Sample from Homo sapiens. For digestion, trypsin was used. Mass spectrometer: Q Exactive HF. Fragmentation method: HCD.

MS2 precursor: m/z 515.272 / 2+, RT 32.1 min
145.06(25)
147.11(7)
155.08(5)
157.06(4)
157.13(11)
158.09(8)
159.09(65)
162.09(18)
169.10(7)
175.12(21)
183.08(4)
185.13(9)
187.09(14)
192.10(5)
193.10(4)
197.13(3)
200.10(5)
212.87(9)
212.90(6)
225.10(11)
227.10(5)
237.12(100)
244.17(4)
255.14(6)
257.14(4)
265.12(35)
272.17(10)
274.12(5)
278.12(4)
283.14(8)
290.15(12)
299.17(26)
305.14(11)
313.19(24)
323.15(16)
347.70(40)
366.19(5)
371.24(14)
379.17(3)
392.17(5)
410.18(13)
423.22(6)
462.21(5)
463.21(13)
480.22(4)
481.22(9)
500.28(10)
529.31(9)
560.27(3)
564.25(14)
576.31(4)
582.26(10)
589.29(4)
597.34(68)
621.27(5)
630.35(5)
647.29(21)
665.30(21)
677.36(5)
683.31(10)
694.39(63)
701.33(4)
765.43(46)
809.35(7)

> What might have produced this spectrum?
1. TYAPPEVPR | near certain

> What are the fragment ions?
158.09 [y1-NH3], 169.10 [internal AP], 175.12 [y1], 197.13 [internal VP], 227.10 [internal PE], 237.12 [a2], 255.14 [y2-NH3], 265.12 [b2], 272.17 [y2], 299.17 [y5 2+], 347.70 [y6 2+], 371.24 [y3], 423.22 [internal PPEV], 500.28 [y4], 597.34 [y5], 677.36 [y6-NH3], 694.39 [y6], 765.43 [y7]

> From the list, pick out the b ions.
b2.